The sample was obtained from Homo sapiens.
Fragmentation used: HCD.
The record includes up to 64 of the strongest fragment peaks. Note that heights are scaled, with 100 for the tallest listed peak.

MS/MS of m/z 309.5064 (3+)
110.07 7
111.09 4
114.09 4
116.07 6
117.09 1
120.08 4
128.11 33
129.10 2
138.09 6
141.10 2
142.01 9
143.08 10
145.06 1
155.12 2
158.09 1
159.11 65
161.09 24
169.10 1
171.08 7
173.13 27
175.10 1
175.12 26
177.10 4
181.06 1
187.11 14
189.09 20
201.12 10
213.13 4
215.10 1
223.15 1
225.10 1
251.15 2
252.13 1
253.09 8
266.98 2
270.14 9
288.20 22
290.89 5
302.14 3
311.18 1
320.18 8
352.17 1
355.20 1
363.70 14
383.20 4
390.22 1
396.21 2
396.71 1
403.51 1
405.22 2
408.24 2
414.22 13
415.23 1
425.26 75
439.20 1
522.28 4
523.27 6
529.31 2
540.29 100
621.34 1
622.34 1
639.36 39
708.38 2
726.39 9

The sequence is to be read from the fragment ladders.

The precursor ion at m/z 309.5064 carries charge 3+, so its neutral mass is 925.497 Da.

y series, read from the C-terminus, starting from water plus a proton (19.018):
y1 175.12: +156.10 = R
y2 288.20: +113.08 = L/I
y3 425.26: +137.06 = H
y4 540.29: +115.03 = D
y5 639.36: +99.07 = V
y6 726.39: +87.03 = S
From: last y ion; to: whole peptide (MH+); difference: 200.11 = a gap that fits L/I + S, or T + V (order open)

That gives <gap 200.11>SVDHLR; these steps do not settle the rest. Any L could be I.

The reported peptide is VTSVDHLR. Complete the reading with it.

Gap 200.11 -> VT (200.116)
The peptide's calculated mass is 925.498 Da.

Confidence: 0.99
Annotated peaks: 540.29 (y4) | 425.26 (y3) | 159.11 (int. SV-CO) | 639.36 (y5) | 173.13 (a2) | 175.12 (y1) | 161.09 (int. TS-CO) | 288.20 (y2) | 189.09 (int. TS) | 187.11 (int. SV) | 363.70 (y6^2) | 414.22 (y7^2) | 201.12 (b2) | 270.14 (b3-H2O) | 726.39 (y6) | 253.09 (int. DH) | 320.18 (y5^2) | 171.08 (int. TS-H2O) | 110.07 (imm(H)) | 523.27 (y4-NH3) | 213.13 (y3^2) | 522.28 (y4-H2O) | 302.14 (int. SVD) | 405.22 (y7-H2O^2) | 251.15 (int. HL) | 708.38 (y6-H2O) | 408.24 (y3-NH3) | 225.10 (int. DH-CO) | 621.34 (y5-H2O) | 158.09 (y1-NH3) | 215.10 (int. VD) | 169.10 (int. SV-H2O) | 622.34 (y5-NH3) | 311.18 (y5-H2O^2) | 223.15 (int. HL-CO)